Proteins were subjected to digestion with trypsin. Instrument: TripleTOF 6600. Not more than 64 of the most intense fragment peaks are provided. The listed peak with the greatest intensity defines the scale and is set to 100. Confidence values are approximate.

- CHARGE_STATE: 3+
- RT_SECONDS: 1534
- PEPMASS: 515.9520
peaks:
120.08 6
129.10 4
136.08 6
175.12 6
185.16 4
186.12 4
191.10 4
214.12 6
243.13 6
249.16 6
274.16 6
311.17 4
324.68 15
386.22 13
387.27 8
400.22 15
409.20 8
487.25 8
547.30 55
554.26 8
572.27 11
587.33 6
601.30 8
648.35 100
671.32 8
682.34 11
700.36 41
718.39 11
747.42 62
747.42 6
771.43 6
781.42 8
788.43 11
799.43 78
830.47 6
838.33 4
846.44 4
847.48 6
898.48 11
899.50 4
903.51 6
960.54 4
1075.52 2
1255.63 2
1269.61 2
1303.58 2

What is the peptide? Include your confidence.
VKGDSVGGVVTC(cam)IVR
Confidence: confident, 99%

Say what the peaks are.
- 175.12: y1
- 387.27: y3
- 547.30: y4
- 274.16: y4²⁺
- 648.35: y5
- 324.68: y5²⁺
- 747.42: y6
- 903.51: y8
- 960.54: y9
- 400.22: b4
- 487.25: b5
- 700.36: b8
- 799.43: b9
- 898.48: b10
- 682.34: b8-H2O
- 781.42: b9-H2O
- 1255.63: b13-NH3

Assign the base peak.
The identity of the m/z 648.35 peak is y5: the last 5 residues (TCIVR), charge 1+.

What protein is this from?
Chorismate synthase (LOC101490158, A0A1S2XXY1), residues 253 to 267.

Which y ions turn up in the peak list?
y1, y3, y4, y5, y6, y8 and y9.